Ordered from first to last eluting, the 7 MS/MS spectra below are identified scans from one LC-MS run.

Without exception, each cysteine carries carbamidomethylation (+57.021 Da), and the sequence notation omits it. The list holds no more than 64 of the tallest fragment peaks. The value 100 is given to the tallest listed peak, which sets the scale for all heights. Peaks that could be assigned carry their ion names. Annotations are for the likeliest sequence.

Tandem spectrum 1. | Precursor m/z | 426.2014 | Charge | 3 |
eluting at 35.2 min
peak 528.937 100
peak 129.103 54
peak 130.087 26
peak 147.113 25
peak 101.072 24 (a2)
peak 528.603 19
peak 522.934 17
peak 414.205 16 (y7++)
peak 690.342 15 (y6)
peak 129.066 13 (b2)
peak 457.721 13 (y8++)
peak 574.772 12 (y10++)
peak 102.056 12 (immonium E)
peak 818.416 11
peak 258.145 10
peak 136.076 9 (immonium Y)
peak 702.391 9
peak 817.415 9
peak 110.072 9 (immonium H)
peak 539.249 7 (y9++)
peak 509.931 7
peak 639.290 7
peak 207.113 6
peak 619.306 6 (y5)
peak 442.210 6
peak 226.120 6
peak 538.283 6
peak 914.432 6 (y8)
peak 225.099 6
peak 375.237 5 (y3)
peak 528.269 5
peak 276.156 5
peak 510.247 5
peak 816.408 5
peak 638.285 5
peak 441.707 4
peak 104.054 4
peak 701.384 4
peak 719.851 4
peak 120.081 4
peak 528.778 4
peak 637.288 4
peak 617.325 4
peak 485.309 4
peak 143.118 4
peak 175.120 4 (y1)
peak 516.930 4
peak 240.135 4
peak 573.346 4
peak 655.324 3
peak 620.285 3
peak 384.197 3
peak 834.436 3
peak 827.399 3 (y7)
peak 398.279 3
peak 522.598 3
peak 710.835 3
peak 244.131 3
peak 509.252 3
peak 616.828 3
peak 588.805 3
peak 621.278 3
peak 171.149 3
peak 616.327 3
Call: GAAYSHAEDSIR
Reliability: 0.99
Runners-up: nothing close
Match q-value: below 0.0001; Protein match: 2-hydroxyacyl-CoA lyase 1 (Hacl1, Q9QXE0); Residues: 226-237; Order not fixed by the main ion series: G1-A2, E8-D9, S10-I11

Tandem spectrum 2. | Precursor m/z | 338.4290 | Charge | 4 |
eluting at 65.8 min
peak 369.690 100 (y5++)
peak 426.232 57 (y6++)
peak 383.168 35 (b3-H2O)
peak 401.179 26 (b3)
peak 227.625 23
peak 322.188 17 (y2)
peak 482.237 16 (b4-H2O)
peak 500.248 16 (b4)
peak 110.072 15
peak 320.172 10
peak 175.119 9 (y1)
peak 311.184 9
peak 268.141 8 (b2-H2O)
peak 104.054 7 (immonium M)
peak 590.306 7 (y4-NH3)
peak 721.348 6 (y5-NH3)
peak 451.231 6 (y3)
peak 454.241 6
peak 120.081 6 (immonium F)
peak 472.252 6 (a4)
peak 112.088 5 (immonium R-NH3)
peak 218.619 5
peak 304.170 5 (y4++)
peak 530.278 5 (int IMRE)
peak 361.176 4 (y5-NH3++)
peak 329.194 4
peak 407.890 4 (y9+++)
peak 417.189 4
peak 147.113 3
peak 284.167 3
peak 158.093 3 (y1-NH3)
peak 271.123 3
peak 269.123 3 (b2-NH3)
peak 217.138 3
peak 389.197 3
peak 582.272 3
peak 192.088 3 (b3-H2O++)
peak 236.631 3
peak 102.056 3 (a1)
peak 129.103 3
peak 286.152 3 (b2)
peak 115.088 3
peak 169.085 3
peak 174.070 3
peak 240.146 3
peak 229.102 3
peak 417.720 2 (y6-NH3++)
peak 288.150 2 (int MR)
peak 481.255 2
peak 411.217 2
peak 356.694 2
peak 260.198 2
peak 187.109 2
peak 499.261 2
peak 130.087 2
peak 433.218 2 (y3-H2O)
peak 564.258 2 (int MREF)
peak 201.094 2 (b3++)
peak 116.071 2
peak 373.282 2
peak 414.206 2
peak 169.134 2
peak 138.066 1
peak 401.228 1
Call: ERDVIMREFR
Reliability: 0.99
Runners-up: nothing close
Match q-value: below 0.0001; Order not fixed by the main ion series: none

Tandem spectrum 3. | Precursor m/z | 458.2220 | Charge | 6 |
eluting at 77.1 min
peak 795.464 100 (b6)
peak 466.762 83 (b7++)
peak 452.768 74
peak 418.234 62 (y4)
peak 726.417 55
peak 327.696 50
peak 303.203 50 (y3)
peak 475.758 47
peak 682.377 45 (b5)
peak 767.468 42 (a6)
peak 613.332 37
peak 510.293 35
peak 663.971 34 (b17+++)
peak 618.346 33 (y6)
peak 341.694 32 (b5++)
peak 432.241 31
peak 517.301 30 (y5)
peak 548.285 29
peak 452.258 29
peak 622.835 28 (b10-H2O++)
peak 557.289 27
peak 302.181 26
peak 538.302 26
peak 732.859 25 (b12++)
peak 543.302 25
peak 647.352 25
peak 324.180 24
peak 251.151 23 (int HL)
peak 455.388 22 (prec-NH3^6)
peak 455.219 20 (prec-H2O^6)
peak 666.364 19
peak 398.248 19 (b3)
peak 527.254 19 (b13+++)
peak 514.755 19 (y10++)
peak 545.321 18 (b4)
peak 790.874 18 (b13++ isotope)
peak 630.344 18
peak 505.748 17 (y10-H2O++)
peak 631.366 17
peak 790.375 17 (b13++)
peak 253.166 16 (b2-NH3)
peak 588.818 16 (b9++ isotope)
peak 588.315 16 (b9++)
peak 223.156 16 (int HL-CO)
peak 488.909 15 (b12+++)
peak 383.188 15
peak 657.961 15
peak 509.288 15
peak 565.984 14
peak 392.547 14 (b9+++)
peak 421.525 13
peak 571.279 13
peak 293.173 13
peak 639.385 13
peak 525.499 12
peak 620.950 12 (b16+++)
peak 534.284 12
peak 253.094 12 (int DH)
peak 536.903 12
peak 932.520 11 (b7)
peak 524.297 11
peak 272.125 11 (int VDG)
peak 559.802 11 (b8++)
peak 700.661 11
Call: LRQFHLHWGSSDDHGSEHTVDGVK
Reliability: 0.99
Runners-up: nothing close
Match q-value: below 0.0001; Protein match: Carbonic anhydrase 3 (Ca3, P16015); Residues: 90-113; Order not fixed by the main ion series: L1-Q3, S10-D12, G15-S16, G22-K24
Probably co-isolated: IDREVLHSYLK (3+, m/z 458.26): 510.293: y4; 613.332: b5; 647.352: y5; 726.417: b6

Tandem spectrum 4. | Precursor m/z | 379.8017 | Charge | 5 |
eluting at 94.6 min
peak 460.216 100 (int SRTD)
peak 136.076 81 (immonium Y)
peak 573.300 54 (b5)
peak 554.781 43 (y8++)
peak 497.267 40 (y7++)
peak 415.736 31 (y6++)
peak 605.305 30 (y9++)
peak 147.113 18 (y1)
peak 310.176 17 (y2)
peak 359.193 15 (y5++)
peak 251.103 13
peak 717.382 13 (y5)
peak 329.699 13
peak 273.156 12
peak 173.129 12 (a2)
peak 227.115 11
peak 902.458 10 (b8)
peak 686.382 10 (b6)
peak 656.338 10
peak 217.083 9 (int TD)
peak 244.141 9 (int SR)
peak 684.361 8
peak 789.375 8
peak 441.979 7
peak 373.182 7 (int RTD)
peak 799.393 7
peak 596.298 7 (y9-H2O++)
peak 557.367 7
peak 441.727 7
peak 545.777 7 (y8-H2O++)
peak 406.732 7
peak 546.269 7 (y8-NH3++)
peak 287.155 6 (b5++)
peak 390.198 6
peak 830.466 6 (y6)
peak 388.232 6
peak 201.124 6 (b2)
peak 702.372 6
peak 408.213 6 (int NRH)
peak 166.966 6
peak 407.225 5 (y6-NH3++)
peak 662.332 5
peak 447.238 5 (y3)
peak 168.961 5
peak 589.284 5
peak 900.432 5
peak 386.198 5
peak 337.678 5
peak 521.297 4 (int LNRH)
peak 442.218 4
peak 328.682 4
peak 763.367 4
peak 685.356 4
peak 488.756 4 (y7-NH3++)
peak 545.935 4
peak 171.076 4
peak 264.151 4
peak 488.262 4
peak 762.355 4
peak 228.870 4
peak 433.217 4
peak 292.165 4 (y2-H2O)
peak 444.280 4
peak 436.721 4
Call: LSRTDLTDYLNRHYK
Reliability: 0.99
Runners-up: nothing close
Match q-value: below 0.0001; Protein match: Cytochrome b-c1 complex subunit 1, mitochondrial (Uqcrc1, Q9CZ13); Residues: 211-225; Order not fixed by the main ion series: L1-S2, R3-D5, N11-R12

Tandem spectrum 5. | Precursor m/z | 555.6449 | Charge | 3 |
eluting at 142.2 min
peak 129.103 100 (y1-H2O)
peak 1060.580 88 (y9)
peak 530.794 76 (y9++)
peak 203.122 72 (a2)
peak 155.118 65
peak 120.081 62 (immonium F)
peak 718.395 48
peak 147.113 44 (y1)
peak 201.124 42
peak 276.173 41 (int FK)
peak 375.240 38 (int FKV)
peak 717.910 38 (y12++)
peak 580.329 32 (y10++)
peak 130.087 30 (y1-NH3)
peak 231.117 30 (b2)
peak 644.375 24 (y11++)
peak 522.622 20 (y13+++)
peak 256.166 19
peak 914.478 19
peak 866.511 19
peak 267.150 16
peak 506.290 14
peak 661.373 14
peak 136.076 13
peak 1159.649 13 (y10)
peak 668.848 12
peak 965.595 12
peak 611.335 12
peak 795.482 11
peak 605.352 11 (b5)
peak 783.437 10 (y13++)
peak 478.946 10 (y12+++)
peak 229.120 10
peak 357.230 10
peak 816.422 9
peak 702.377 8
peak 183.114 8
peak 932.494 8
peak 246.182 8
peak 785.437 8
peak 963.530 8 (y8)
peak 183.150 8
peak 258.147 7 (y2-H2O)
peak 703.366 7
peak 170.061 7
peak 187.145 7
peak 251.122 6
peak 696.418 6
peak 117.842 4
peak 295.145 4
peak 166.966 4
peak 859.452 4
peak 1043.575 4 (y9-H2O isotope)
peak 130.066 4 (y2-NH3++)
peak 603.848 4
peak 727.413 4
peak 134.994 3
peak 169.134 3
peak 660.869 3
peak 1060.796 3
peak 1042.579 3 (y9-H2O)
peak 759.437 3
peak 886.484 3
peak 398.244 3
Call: VMFKVPGFDRVLEK
Reliability: 0.99
Runners-up: nothing close
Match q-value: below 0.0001; Protein match: Acyl-coenzyme A thioesterase 13 (Acot13, Q9CQR4); Residues: 14-27; Order not fixed by the main ion series: G7-E13

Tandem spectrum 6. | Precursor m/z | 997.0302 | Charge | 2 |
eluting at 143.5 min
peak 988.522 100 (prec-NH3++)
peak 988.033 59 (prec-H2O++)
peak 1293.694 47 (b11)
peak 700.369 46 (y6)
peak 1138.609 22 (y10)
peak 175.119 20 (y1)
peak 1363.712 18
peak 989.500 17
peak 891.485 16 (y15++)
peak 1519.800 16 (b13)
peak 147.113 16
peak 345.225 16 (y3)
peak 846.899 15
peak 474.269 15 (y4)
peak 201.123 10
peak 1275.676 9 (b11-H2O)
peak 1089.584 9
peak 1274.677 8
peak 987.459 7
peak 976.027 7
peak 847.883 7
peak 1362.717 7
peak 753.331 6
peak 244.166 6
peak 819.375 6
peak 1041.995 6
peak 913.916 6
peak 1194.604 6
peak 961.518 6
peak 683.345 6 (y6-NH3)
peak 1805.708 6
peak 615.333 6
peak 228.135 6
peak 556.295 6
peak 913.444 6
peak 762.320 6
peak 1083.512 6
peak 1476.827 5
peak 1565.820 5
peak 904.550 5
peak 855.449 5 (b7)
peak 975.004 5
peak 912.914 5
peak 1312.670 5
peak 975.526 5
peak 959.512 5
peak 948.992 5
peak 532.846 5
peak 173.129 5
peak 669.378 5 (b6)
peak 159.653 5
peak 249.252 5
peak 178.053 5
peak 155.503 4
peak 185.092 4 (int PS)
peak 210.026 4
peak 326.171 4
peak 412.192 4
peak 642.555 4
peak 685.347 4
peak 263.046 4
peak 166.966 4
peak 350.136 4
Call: NPSTRLWPVLEPEEVAR
Reliability: 0.90
Runners-up: nothing close
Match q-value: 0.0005; Protein match: 17-beta-hydroxysteroid dehydrogenase 13 (Hsd17b13, Q8VCR2); Residues: 228-244; Order not fixed by the main ion series: N1-P2, S3-L6, P8-E11, P12-E13, V15-A16

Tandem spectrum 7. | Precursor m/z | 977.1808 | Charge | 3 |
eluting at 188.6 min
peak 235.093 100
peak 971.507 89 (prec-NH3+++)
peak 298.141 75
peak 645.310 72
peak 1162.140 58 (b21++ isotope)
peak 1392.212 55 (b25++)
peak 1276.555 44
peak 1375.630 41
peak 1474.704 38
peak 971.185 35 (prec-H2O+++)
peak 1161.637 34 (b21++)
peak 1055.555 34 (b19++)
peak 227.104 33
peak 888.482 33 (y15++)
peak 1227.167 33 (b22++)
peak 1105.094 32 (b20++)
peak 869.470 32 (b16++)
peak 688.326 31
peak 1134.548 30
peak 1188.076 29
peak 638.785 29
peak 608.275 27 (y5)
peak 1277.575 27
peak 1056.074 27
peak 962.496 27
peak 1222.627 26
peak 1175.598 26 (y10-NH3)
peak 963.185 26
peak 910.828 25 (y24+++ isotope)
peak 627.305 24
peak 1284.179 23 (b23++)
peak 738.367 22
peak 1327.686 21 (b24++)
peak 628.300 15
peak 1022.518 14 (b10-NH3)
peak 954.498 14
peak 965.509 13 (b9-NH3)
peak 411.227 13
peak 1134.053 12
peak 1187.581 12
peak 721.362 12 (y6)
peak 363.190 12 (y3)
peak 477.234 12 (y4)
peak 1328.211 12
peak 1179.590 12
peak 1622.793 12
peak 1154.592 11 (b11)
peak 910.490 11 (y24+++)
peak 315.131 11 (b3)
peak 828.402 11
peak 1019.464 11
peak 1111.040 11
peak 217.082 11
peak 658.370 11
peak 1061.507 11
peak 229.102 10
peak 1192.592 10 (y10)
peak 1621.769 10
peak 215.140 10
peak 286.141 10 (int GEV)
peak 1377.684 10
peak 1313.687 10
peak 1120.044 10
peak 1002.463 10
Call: AENLGEVLRGDRIVNTPFQVLMNSEK
Reliability: 0.90
Runners-up: nothing close
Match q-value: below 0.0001; Protein match: Transmembrane 9 superfamily member 4 (Tm9sf4, Q8BH24); Residues: 73-98; Order not fixed by the main ion series: A1-E2, L4-D11, R12-T16, P17-Q19

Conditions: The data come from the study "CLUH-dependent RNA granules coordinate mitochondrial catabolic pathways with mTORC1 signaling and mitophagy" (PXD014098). Source species: Mus musculus. The sample: material: primary hepatocytes; genotype: liver-specific Cluh knockout. Protease: trypsin. The instrument in this experiment was Q Exactive; ions were fragmented by HCD.